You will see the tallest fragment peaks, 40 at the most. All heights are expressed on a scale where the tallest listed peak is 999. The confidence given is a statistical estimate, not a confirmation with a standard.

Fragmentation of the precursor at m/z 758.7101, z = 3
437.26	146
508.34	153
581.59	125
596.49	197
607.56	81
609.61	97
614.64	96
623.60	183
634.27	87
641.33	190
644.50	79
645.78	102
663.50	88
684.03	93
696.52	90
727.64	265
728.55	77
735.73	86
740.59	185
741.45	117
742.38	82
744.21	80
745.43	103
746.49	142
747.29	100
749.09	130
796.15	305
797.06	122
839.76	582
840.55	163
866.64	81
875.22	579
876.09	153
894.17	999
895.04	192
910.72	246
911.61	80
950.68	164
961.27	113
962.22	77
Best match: (-17.03)-QLETAASHYETQLRPPFFR
Assignment confidence: 0.99
Competing matches: none
Mods: cyclisation to pyroglutamate on the N-terminus | Calculated mass: 2273.1229 Da | Precursor error: -6.3 ppm | Matched intensity: 38% | Cleavages seen: 8 of 18 | Measured neutral mass: 2273.108 Da
Fragment matches:
437.26	146 = b4-H2O
508.34	153 = b5-H2O
581.59	125 = y9 2+
596.49	197 = ?
607.56	81 = y15 3+ or b11 2+
609.61	97 = ?
614.64	96 = ?
623.60	183 = ?
634.27	87 = ?
641.33	190 = ?
644.50	79 = ?
645.78	102 = ?
663.50	88 = y5
684.03	93 = ?
696.52	90 = ?
727.64	265 = y11 2+
728.55	77 = ?
735.73	86 = ?
740.59	185 = ?
741.45	117 = ?
742.38	82 = ?
744.21	80 = ?
745.43	103 = ?
746.49	142 = ?
747.29	100 = ?
749.09	130 = ?
796.15	305 = y12 2+
797.06	122 = ?
839.76	582 = y13 2+
840.55	163 = ?
866.64	81 = ?
875.22	579 = y14 2+
876.09	153 = ?
894.17	999 = ?
895.04	192 = ?
910.72	246 = y15 2+
911.61	80 = ?
950.68	164 = ?
961.27	113 = y16 2+
962.22	77 = ?

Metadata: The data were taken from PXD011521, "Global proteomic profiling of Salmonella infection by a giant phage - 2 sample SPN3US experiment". The peptides come from proteins digested with trypsin. The peptides were measured on LTQ Orbitrap Velos. Fragment m/z values are accurate only to about 0.5.